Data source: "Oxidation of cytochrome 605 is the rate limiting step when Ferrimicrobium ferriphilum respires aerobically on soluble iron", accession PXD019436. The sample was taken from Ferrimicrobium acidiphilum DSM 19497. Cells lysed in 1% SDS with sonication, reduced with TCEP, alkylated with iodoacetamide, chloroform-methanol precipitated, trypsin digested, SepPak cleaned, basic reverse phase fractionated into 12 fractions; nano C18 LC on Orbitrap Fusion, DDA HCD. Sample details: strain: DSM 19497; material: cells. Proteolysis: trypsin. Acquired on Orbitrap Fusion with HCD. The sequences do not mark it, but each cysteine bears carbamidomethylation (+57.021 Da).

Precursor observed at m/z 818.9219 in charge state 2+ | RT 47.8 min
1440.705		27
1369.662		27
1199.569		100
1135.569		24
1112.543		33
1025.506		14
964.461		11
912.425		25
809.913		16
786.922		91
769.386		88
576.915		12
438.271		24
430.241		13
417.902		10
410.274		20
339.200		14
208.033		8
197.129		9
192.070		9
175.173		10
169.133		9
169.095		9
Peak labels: 430.241 y4+ | 912.425 y8+ | 1025.506 y9+ | 1112.543 y10+ | 1199.569 y11+ | 1369.662 y13+ | 1440.705 y14+ | 769.386 y15++ | 197.129 b2+ | 438.271 b5+ | 1135.569 y11-CH4SO+ | 169.133 a2+ | 410.274 a5+ | 786.922 precursor-CH4SO++ | 809.913 precursor-H2O++ | 339.200 int. PAGI
Best match: VPAGISSLTM[Oxidation]AYSAPR
Conf.: 0.99
Calculated monoisotopic mass: 1635.8290 Da
Mass error: +0.1 ppm
Explained intensity: 89%
Bonds covered: 8 of 15
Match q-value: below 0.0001
Taxon: Ferrimicrobium acidiphilum
Neutral mass: 1635.829 Da
Residues the ladder does not order: G4-I5, T9-Y12, S13-R16